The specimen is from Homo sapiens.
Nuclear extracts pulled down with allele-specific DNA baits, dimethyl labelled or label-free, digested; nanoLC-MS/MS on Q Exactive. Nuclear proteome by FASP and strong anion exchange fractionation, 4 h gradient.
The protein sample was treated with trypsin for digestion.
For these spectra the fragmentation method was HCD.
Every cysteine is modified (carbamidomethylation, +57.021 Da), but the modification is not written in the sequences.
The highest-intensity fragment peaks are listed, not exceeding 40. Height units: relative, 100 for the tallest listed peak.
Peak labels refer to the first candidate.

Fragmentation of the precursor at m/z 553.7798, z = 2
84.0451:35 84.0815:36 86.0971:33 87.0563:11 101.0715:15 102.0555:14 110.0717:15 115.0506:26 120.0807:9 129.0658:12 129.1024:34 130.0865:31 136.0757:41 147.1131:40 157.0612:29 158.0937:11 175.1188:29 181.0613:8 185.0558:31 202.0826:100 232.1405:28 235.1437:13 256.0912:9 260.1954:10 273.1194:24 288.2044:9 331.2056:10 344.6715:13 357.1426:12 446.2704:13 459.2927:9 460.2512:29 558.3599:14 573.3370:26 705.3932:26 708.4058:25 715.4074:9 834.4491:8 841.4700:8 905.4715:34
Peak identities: y(1) at 147.1131; y(2) at 260.1954; y(4) at 459.2927; y(5) at 558.3599; y(6) at 705.3932; y(7) at 834.4491; y(8) at 905.4715; b(2) at 202.0826; b(3) at 273.1194; y(1)-H2O at 129.1024; y(1)-NH3 at 130.0865; b(2)-NH3 at 185.0558; b(3)-NH3 at 256.0912; immonium E-H2O at 84.0451; immonium K-NH3 at 84.0815; immonium L/I at 86.0971; immonium N at 87.0563; immonium Q at 101.0715; immonium E at 102.0555
Interpretation: SNAEM[Oxidation]VQALK
How sure: secure
Modifications: oxidation on M5; Chemical formula: C45H79N13O17S; Calculated mass: 1105.5438 Da; Protein: Beta-1,3-galactosyl-O-glycosyl-glycoprotein beta-1,6-N-acetylglucosaminyltransferase 3 (GCNT3, O95395); Protein positions: 235-244; Species: Homo sapiens; Precursor neutral mass: 1105.545 Da